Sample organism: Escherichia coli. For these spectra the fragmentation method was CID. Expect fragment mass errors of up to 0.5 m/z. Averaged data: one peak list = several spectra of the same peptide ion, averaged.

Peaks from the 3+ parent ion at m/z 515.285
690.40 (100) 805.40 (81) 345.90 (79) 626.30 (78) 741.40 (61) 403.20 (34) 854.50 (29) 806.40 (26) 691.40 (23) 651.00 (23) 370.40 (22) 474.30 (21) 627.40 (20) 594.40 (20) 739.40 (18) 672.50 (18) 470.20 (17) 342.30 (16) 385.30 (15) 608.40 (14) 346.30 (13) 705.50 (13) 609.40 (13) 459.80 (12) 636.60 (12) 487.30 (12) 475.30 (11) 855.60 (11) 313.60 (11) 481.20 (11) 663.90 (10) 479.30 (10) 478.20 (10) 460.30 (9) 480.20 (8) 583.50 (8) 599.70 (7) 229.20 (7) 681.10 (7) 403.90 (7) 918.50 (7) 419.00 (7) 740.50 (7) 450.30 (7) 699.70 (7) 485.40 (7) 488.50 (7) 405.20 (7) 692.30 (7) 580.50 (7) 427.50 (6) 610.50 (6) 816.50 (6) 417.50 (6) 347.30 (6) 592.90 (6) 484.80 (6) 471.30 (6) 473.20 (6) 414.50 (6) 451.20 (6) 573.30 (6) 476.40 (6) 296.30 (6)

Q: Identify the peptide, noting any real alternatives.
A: {"VTLAQLLDPM[+15.9949]VEAK": "high"}

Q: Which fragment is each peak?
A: 296.30 (b3-18), 345.90 (y6^2), 370.40 (b7^2), 385.30 (b4), 403.20 (y7^2), 459.80 (y8^2), 580.50 (y10^2), 608.40 (b6-18), 626.30 (b6), 627.40 (b6+i), 672.50 (y12^2), 690.40 (y6), 691.40 (y6+i), 739.40 (b7), 740.50 (b7+i), 805.40 (y7), 806.40 (y7+i), 854.50 (b8), 855.60 (b8+i), 918.50 (y8)

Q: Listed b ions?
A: b4, b6, b7 and b8.

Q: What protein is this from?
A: DNA-cytosine methyltransferase (dcm, P0AED9), residues 308 to 321.